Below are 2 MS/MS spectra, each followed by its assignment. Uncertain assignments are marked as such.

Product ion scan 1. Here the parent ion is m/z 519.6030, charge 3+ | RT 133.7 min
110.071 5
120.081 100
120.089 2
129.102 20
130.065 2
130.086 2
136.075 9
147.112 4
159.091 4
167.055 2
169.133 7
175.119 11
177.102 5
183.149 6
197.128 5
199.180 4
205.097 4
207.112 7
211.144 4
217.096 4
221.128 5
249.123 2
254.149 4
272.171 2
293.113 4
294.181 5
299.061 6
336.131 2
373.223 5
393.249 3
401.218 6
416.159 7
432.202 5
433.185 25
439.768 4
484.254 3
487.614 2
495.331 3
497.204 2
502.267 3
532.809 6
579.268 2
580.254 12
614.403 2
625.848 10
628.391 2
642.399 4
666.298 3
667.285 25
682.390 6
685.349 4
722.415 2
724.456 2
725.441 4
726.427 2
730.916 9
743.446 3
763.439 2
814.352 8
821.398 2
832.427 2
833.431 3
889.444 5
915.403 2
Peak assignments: no ion series assigned
Best candidate: no peptide assigned
Neutral mass: 1555.787 Da

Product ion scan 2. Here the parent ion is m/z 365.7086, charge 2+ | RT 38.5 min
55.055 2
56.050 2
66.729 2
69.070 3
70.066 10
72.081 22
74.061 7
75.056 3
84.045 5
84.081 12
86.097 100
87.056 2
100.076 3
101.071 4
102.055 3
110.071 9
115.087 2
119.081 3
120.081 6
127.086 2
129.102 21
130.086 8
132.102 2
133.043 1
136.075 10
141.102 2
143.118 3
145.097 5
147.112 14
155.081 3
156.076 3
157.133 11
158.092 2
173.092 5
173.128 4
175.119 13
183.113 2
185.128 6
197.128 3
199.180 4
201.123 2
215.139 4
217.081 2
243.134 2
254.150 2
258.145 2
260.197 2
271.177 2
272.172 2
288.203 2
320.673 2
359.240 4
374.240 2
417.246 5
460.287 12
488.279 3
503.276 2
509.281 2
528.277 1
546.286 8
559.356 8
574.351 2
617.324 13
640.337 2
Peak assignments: 147.112 is y1 +K; 417.246 is y4 +AQA; 546.286 is y5 +E; 617.324 is y6 +A; 185.128 is b2 +IA; 129.102 is y1-H2O; 130.086 is y1-NH3; 201.123 is y2-NH3; 528.277 is y5-H2O; 157.133 is a2; 84.045 is imm(E-H2O); 84.081 is imm(K-NH3); 86.097 is imm(L/I); 101.071 is imm(Q); 102.055 is imm(E)
Best candidate: IAEAQAK (0.60)
Neutral mass: 729.403 Da

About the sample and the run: The sample material stems from Mus musculus. The sample: genotype: wild type. Enzyme used for proteolysis: trypsin. The mass spectrometer used was Q Exactive Plus, with HCD as the fragmentation method.